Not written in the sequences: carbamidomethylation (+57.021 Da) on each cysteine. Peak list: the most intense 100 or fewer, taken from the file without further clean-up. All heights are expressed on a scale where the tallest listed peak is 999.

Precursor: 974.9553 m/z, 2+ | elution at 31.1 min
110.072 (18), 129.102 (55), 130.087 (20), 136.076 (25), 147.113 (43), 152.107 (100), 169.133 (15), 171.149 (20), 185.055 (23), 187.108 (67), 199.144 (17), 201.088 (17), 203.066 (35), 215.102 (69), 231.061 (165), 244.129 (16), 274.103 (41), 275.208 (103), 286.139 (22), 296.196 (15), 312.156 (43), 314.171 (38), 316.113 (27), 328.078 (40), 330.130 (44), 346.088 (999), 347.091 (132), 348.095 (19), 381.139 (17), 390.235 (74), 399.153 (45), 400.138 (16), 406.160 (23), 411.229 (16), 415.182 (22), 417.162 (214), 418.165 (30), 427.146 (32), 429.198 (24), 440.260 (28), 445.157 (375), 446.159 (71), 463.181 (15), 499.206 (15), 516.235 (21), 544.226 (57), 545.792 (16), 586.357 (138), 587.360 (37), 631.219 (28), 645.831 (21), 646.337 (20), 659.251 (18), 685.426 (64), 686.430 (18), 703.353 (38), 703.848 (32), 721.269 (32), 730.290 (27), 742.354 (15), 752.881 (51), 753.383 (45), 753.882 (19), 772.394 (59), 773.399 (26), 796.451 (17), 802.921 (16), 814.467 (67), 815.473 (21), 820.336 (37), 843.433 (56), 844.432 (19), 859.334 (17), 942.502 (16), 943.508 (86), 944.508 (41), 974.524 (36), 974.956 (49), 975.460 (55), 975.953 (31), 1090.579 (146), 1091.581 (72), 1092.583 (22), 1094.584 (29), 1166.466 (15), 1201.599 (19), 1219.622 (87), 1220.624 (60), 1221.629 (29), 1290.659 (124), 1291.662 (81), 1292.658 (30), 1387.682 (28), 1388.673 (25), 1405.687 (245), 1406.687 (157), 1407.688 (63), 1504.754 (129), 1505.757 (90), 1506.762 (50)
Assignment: DDDVVDAEFEEVK[Crotonyl]DKK (firm)
PTMs: crotonylation on K13
Formula: C84H129N19O34
Monoisotopic mass: 1947.8949 Da
Error: +0.6 ppm
Bonds covered: 14 of 15
Source protein: Chaperone protein DnaK (dnaK, P0A6Z0)
Organism: Escherichia coli
Observed mass: 1947.896 Da
Annotated peaks:
- 129.102: y1-H2O
- 130.087: y1-NH3
- 147.113: y1
- 171.149: VV-CO internal
- 187.108: DV-CO internal
- 199.144: VV internal
- 201.088: AE internal
- 203.066: a2
- 215.102: DV internal
- 231.061: b2
- 244.129: DK internal
- 275.208: y2
- 286.139: VDA internal
- 296.196: VK[Crotonyl] internal
- 312.156: K[Crotonyl]D internal
- 314.171: DVV internal
- 316.113: DAE internal
- 328.078: b3-H2O
- 330.130: DDV internal
- 346.088: b3
- 347.091: b3 isotope
- 348.095: b3 2nd isotope
- 390.235: y3
- 406.160: EFE internal
- 415.182: VDAE internal
- 417.162: a4
- 418.165: a4 isotope
- 427.146: b4-H2O
- 429.198: DDVV internal
- 445.157: b4
- 446.159: b4 isotope
- 463.181: DAEF internal
- 544.226: b5
- 545.792: y8++
- 586.357: y4
- 587.360: y4 isotope
- 645.831: y10++
- 646.337: y10++ isotope
- 659.251: b6
- 685.426: y5
- 686.430: y5 isotope
- 703.353: y11++
- 730.290: b7
- 752.881: y12++
- 753.383: y12++ isotope
- 753.882: y12++ 2nd isotope
- 796.451: y6-H2O
- 814.467: y6
- 815.473: y6 isotope
- 859.334: b8
- 943.508: y7
- 944.508: y7 isotope
- 974.956: parent++
- 975.460: parent++ isotope
- 975.953: parent++ 2nd isotope
- 1090.579: y8
- 1091.581: y8 isotope
- 1092.583: y8 2nd isotope
- 1219.622: y9
- 1220.624: y9 isotope
- 1221.629: y9 2nd isotope
- 1290.659: y10
- 1291.662: y10 isotope
- 1292.658: y10 2nd isotope
- 1387.682: y11-H2O
- 1405.687: y11
- 1406.687: y11 isotope
- 1407.688: y11 2nd isotope
- 1504.754: y12
- 1505.757: y12 isotope
- 1506.762: y12 2nd isotope
Likely also present: GAHIYAEIVGYGATSDGADMVAPSGEGAVR, charge 3, m/z 974.46; its peaks: b7 742.354, y8 772.394, y9 843.433, y10 942.502

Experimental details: In terms of species, the sample is from Escherichia coli. Conditions of this sample: material: whole-cell protein; genotype: wild type; extract: crotonyl-lysine peptide enrichment. Peptides were generated by digestion with trypsin. The spectra come from Q Exactive, and fragmentation was by HCD.